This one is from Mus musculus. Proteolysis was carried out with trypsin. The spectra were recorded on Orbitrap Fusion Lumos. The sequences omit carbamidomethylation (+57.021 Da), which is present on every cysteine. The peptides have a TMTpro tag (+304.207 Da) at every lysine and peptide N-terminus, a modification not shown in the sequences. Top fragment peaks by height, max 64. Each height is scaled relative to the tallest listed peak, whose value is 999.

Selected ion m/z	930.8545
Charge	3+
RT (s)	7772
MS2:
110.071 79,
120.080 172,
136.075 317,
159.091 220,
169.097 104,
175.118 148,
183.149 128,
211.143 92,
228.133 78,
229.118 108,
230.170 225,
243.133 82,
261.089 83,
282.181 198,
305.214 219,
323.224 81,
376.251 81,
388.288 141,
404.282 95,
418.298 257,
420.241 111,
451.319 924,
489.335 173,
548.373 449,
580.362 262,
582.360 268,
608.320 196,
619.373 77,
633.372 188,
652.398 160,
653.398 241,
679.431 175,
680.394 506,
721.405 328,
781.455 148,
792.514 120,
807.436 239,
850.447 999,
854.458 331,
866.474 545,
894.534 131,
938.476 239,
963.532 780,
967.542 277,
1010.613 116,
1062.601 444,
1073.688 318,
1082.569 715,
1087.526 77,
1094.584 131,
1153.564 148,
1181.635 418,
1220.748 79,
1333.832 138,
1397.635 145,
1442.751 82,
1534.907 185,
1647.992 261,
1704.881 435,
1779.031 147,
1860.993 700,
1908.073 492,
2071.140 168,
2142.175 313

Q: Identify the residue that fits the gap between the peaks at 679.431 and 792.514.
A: It works out to 113.083, which fits leucine or isoleucine (L/I) (residue mass 113.084).

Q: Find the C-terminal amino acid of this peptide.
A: Lysine [K].

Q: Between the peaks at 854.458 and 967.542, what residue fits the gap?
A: The separation is 113.084, consistent with leucine or isoleucine (L/I) at residue mass 113.084.

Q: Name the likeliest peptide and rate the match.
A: ALYSDIDVMELYPALLVEK
ID confidence: 99%

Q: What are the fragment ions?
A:
mz,ion
136.075,Y immonium
282.181,int. PAL
305.214,cleaved tag
376.251,b1
451.319,y1
489.335,b2
580.362,y2
652.398,b3
679.431,y3
792.514,y4
854.458,b5
967.542,b6
1073.688,y7
1082.569,b7
1181.635,b8

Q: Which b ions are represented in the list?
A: b1, b2, b3, b5, b6, b7 and b8.

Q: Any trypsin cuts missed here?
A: Missed cleavages: none.